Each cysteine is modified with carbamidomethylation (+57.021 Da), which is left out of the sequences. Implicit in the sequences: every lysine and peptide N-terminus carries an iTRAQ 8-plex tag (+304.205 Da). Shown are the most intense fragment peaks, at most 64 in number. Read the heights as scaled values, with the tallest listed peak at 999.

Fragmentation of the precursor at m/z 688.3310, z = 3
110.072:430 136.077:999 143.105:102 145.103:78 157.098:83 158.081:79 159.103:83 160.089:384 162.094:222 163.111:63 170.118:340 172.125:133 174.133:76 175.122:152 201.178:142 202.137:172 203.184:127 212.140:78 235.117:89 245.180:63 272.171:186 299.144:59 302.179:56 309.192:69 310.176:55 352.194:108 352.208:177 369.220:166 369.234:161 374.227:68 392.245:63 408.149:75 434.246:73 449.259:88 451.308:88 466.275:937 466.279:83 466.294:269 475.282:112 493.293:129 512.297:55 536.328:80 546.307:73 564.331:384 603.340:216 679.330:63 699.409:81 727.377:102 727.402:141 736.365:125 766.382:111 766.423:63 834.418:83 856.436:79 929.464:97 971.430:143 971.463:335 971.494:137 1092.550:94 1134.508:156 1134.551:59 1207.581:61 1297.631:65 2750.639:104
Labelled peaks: H immonium 110.072 | Y immonium 136.077 | y1 175.122 | internal-HP 235.117 | y2 272.171 | y3-17 352.194 | b1 392.245 | y4 466.279 | b2-18 475.282 | b2 493.293 | b3 564.331 | y5 603.340 | b4 727.402 | b5 856.436 | y7 929.464 | b6 971.463
Best hit: STAYEDYYYHPPPR
Confidence: near certain
Mods: only the fixed ones
Formula: C89[13C]7H131N22[15N]O28
Error: -1.3 ppm
Intensity explained: 37%
Bonds covered: 11 of 13
Protein: Heterogeneous nuclear ribonucleoprotein Q (Hnrnpr, Q8VHM5)
Protein positions: 428-441
Protein's organism: Mus musculus
Observed mass: 2061.971 Da

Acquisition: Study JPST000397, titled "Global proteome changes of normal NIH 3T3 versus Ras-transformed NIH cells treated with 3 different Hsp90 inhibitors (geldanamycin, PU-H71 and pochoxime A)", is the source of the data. The sample originates from Mus musculus. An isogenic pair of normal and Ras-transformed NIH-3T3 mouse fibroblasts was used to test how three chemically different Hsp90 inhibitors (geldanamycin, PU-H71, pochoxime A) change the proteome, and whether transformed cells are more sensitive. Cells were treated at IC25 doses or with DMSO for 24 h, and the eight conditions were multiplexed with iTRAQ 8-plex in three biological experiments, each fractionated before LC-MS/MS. Experimental condition: material: cultured fibroblast cells; time: 24 h treatment; medium: DMEM with 10% fetal bovine serum; mixed in run: normal NIH-3T3 and Ras-transformed NIH-3T3 cells treated with vehicle (DMSO), geldanamycin, PU-H71 or pochoxime A. Digestion of the proteins employed trypsin. Which instrument? TripleTOF 5600.